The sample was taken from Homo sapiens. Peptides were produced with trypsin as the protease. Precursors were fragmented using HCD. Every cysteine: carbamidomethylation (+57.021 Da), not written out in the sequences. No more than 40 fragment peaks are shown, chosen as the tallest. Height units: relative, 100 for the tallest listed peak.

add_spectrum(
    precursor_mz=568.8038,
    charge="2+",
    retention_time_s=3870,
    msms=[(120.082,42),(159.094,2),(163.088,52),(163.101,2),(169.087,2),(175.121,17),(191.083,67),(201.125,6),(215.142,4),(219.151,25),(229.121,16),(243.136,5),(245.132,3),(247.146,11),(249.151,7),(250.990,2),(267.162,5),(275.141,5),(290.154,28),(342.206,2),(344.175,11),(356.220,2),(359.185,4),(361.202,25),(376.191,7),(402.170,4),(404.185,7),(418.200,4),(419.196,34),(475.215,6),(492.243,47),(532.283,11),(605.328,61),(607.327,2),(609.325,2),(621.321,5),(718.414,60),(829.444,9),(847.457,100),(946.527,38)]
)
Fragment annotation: imm. F at 120.082; imm. W at 159.094; a1+ at 163.088; y1+ at 175.121; b1+ at 191.083; internal VE-CO at 201.125; internal EL-CO at 215.142; internal VE at 229.121; internal EL at 243.136; internal LM at 245.132; b2+ at 290.154; internal VEL at 342.206; y2-NH3+ at 344.175; internal ELL at 356.220; y2+ at 361.202; b3+ at 419.196; y3-NH3+ at 475.215; y3+ at 492.243; b4+ at 532.283; y4+ at 605.328; y5+ at 718.414; y6-H2O+ at 829.444; y6+ at 847.457; y7+ at 946.527
Suggested sequence: [+43.0058]-FVELLMWR
Est. probability: 0.99
Mods: carbamylation on the N-terminus; Formula: C54H81N13O12S; Error: +7.2 ppm; Share of listed intensity explained: 87%; Protein: Aldo-keto reductase family 1 member D1 (AKR1D1, P51857); Position in protein: 308-315; Species: Homo sapiens; Observed mass: 1135.593 Da; Order not fixed by the main ion series: none